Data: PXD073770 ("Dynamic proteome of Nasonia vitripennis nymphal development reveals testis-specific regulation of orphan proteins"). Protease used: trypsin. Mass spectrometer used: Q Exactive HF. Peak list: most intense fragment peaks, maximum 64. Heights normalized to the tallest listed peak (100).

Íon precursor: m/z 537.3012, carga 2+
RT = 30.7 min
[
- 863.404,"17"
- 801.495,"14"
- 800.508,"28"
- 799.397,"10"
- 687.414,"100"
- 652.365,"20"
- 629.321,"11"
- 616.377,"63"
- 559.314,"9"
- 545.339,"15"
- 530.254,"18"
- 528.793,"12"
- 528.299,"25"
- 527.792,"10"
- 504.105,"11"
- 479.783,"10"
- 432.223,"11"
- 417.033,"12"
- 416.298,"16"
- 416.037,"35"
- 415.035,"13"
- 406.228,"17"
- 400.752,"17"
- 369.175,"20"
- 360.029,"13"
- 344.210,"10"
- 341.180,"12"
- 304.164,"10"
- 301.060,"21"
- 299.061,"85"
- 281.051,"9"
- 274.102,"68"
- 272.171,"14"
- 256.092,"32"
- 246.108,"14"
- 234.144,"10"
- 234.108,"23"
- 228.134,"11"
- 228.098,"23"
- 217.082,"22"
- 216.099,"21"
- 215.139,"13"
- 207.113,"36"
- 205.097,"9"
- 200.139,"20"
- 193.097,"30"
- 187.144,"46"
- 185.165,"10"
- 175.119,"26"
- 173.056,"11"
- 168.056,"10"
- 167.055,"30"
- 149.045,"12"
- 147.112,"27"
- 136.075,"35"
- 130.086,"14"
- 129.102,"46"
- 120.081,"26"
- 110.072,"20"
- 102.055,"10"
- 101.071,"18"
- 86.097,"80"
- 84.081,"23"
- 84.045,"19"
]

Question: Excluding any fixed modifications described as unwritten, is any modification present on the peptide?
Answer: Modifications to report: none.

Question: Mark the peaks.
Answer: y1 +K 147.112; y3 +LR 416.298; y4 +E 545.339; y5 +A 616.377; y6 +A 687.414; y6²⁺ 344.210; y7²⁺ +L 400.752; y9²⁺ +GT 479.783; b2 +DG 173.056; b3 +T 274.102; y1-H2O 129.102; y1-NH3 130.086; b3-H2O 256.092; b4-H2O 369.175; a3 246.108; precursor-H2O²⁺ 528.299; Imm-E-H2O 84.045; Imm-K-NH3 84.081; Imm-L/I 86.097; Imm-E 102.055

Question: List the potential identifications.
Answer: DGTLAAELRK, probability 99%

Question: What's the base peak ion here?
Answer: m/z 687.414 is y6: the last 6 residues (AAELRK), charge 1+.

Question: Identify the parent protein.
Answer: Alpha-actinin, sarcomeric (A0A7M7QDL0), residues 644 to 653 (not unique: other genes encoding it, 2).

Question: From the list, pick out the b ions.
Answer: b2 and b3.

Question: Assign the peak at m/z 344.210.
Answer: m/z 344.210 is due to y6²⁺, that is, the last 6 residues (AAELRK), charge 2+.